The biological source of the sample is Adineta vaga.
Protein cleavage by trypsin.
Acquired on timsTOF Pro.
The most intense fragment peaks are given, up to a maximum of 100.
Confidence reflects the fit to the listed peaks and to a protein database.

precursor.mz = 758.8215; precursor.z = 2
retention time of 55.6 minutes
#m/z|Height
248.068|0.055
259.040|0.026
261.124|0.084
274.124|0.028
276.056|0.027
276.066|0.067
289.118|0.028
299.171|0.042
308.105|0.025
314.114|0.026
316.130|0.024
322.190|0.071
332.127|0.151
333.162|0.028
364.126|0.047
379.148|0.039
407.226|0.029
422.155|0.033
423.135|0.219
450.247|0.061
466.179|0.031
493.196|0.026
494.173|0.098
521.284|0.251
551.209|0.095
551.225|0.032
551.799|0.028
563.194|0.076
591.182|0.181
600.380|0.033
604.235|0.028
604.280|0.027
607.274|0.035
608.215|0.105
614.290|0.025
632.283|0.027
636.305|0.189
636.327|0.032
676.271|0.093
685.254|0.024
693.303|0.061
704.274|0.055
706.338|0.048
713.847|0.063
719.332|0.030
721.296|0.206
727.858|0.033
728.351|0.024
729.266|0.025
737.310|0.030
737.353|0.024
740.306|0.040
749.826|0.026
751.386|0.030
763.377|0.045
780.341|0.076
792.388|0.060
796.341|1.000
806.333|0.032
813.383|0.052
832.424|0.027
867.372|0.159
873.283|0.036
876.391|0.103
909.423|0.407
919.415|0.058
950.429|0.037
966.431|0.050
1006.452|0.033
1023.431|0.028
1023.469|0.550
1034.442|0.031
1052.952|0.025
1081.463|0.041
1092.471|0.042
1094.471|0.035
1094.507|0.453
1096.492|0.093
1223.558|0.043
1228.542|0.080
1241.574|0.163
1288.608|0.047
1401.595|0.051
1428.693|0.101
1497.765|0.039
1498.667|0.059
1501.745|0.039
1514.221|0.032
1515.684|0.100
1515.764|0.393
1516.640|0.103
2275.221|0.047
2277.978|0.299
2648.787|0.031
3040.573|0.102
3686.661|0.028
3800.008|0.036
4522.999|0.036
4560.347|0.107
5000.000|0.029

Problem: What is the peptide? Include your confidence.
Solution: DC(cam)FANIC(cam)DAQFR
Estimated confidence: 99%

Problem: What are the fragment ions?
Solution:
- 322.19: y2+
- 450.25: y3+
- 521.28: y4+
- 636.31: y5+
- 796.34: y6+
- 909.42: y7+
- 1023.47: y8+
- 1094.51: y9+
- 1241.57: y10+
- 1401.60: y11+
- 276.07: b2+
- 423.14: b3+
- 494.17: b4+
- 608.22: b5+
- 721.30: b6+
- 1006.45: y8-NH3+
- 1223.56: y10-H2O+
- 591.18: b5-NH3+
- 704.27: b6-NH3+
- 248.07: a2+
- 466.18: a4+
- 693.30: a6+
- 1516.64: precursor+
- 274.12: internal IC(cam)
- 299.17: internal ANI
- 308.11: internal C(cam)F

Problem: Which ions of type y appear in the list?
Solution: y2, y3, y4, y5, y6, y7, y8, y9, y10 and y11.

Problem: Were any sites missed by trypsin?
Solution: None.

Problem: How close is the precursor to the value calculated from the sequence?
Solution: Referenced to the computed m/z of 758.8190, the error is +3.3 ppm.

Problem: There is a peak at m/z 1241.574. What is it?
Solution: The ion y10+ gives the peak at m/z 1241.574; it corresponds to the last 10 residues (FANICDAQFR), charge 1+.